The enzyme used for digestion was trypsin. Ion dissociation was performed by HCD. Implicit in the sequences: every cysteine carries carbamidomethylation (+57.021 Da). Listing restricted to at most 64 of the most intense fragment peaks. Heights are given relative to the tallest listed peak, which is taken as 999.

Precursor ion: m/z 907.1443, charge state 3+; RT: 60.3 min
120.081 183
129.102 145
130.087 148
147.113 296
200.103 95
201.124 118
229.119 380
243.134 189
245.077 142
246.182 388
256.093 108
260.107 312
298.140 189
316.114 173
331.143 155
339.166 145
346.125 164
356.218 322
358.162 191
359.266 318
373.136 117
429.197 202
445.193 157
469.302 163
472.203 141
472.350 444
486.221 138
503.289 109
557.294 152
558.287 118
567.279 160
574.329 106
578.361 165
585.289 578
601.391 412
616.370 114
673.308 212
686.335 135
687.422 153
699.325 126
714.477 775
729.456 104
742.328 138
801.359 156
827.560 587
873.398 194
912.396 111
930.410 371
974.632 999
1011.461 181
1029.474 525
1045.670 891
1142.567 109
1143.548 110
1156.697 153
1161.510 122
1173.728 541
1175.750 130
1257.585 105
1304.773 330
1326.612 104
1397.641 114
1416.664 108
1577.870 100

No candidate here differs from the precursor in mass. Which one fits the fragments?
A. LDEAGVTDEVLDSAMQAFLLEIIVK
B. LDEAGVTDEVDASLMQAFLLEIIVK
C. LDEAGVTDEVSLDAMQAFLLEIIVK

A. Number of matched b and y ions: 23 for A, 20 for B and 20 for C.

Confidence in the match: very strong
Ion assignments:
F immonium 120.081
y1-H2O 129.102
y1-NH3 130.087
y1 147.113
int. QA 200.103
a2 201.124
b2 229.119
int. LE 243.134
int. DE 245.077
y2 246.182
int. MQ 260.107
int. DEA 316.114
int. AMQ 331.143
int. TDE 346.125
int. LLE 356.218
b3 358.162
y3 359.266
int. DEAG 373.136
b4 429.197
int. VTDE 445.193
int. LLEI 469.302
y4 472.350
b5 486.221
int. FLLE 503.289
a6 557.294
b6-H2O 567.279
y10-H2O++ 578.361
b6 585.289
y5 601.391
b7 686.335
y6 714.477
b8 801.359
y7 827.560
b9-H2O 912.396
b9 930.410
y8 974.632
b10-H2O 1011.461
b10 1029.474
y9 1045.670
b11 1142.567
y10-NH3 1156.697
y10 1173.728
b12 1257.585
y11 1304.773
b13-H2O 1326.612
b14-H2O 1397.641
y14 1577.870